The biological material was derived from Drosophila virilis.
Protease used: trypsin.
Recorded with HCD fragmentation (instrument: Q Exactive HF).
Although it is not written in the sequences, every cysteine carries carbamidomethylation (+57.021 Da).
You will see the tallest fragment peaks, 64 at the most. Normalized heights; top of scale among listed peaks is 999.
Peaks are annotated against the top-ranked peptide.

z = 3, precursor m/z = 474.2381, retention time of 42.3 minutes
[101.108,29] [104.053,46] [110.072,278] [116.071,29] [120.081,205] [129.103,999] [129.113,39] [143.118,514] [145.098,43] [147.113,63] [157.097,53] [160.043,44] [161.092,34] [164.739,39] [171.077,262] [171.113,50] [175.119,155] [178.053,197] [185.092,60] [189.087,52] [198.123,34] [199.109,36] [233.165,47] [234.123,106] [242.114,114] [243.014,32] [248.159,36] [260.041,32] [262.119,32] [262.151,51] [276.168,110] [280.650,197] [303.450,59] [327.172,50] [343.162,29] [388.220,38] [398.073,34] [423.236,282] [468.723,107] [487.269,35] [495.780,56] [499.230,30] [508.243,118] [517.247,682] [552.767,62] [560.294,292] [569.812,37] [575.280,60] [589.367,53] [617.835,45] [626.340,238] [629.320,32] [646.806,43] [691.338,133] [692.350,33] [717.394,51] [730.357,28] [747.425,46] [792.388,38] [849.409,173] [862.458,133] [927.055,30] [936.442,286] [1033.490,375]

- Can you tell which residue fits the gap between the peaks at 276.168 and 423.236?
  The residue matching the gap of 147.068 is phenylalanine (F), residue mass 147.068.

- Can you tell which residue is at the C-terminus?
  Arginine (R).

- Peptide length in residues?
  13 residues.

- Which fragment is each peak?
  101.108: a1
104.053: immonium M
110.072: immonium H
120.081: immonium F
129.113: immonium R
157.097: int(PS-CO)
161.092: int(ST-CO)
171.077: int(ST-H2O)
175.119: y1
185.092: int(PS)
189.087: int(ST)
198.123: b2-H2O
199.109: b2-NH3
242.114: int(PSG)
276.168: y2
280.650: y4^2
343.162: int(PSGT)
388.220: b4
423.236: y3
468.723: y8^2
508.243: y9-H2O^2
517.247: y9^2
552.767: y10^2
560.294: y4
629.320: b7
646.806: y12^2
691.338: y5
792.388: y6
849.409: y7
936.442: y8
1033.490: y9

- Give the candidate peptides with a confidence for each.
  {"KSTAPSGTMHFTR": "firm, 99%"}